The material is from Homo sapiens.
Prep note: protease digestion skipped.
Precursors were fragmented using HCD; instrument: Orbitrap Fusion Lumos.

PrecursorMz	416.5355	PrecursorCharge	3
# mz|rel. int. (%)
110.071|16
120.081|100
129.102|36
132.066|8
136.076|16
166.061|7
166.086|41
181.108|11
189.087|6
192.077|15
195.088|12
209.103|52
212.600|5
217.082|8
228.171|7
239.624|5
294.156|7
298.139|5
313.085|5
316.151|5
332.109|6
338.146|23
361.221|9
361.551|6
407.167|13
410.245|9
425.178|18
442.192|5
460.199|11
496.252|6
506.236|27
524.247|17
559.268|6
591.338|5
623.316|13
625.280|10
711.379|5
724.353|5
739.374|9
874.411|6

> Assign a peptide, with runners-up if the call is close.
AHESVVKSEDF [99%]

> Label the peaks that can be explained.
mz,ion
110.071,Imm-H
120.081,Imm-F
166.086,y1
181.108,a2
189.087,int ES-28
209.103,b2
217.082,int ES
228.171,int VK
298.139,int ESV-18
316.151,int ESV
332.109,int SED
338.146,b3
407.167,b4-18
425.178,b4
496.252,a5
506.236,b5-18
524.247,b5
623.316,b6
625.280,y5
724.353,y6

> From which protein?
Cytochrome c oxidase subunit 4 isoform 1, mitochondrial (COX4I1, P13073), residues 23 to 33.

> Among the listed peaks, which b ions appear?
b2, b3, b4, b5 and b6.

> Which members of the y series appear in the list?
y1, y5 and y6.